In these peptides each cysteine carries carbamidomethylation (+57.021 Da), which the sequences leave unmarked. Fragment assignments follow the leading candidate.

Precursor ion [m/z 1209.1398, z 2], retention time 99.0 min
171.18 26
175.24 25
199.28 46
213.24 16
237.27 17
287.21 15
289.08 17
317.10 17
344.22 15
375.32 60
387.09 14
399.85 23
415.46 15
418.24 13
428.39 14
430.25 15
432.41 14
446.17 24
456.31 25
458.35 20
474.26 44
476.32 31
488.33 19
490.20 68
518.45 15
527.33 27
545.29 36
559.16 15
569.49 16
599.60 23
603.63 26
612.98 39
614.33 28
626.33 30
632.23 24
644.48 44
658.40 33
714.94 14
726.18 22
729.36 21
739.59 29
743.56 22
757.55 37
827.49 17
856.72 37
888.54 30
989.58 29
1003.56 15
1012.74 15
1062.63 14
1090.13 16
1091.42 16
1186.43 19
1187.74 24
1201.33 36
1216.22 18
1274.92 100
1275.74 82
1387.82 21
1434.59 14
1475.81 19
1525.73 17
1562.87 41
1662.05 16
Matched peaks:
a2	171.18
y1	175.24
b2	199.28
y3	375.32
a5	428.39
b5	456.31
y4	490.20
b6-H2O	569.49
y5	603.63
b7-H2O	626.33
b7	644.48
b8-H2O	739.59
b8	757.55
b9	856.72
y8	888.54
y9	989.58
b11-H2O	1012.74
y12	1274.92
y12+i	1275.74
y13	1387.82
Best candidate: VVISGMGIVSSIGNNTGEVLDSLR, near certain
Mods: none; Molecular formula: C102H177N29O36S; Mass error: +0.8 ppm; Intensity explained: 45%; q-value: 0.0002

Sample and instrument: The sample originates from Methylorubrum extorquens PA1. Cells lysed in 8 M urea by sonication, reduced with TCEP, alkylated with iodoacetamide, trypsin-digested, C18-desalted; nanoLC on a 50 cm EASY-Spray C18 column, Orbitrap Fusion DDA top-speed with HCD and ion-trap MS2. Sample details: strain: PA1; material: bacterial cells. For digestion, trypsin was used. How were the spectra acquired? On Orbitrap Fusion, using HCD. Fragments were measured at unit resolution, so match them within 0.5 m/z.